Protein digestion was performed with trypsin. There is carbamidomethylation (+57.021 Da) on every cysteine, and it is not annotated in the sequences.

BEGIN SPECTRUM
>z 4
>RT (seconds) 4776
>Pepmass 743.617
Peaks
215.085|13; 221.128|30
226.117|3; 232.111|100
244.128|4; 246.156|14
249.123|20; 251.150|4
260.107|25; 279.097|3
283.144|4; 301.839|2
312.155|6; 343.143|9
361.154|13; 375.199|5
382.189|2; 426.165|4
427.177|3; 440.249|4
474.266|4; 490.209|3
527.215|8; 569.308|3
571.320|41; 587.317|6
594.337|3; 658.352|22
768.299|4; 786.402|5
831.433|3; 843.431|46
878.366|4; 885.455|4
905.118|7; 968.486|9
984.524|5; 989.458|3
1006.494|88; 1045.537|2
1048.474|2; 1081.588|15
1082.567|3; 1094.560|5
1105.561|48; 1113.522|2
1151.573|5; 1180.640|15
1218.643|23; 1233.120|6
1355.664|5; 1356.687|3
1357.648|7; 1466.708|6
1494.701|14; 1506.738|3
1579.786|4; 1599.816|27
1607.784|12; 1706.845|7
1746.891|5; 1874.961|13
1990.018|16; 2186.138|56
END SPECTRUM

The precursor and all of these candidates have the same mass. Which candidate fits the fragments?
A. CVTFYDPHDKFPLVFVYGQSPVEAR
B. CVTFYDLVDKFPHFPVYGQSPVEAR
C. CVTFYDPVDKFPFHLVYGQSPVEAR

(C)

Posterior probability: 99%
Fragment annotation:
221.128	TF-CO internal
232.111	a2
244.128	DK internal
246.156	y2
249.123	TF internal
251.150	HL internal
260.107	b2
279.097	YD internal
312.155	DPV internal
343.143	b3-H2O
361.154	b3
375.199	y3
382.189	PFH internal
426.165	FYD internal
440.249	PVDK internal
474.266	y4
490.209	b4-H2O
527.215	TFYD internal
571.320	y5
587.317	PVDKF internal
594.337	PFHLV internal
658.352	y6
768.299	b6-H2O
786.402	y7
843.431	y8
989.458	y9-NH3
1006.494	y9
1105.561	y10
1218.643	y11
1356.687	y23++
1599.816	y14
1746.891	y15
1990.018	y17
2186.138	y19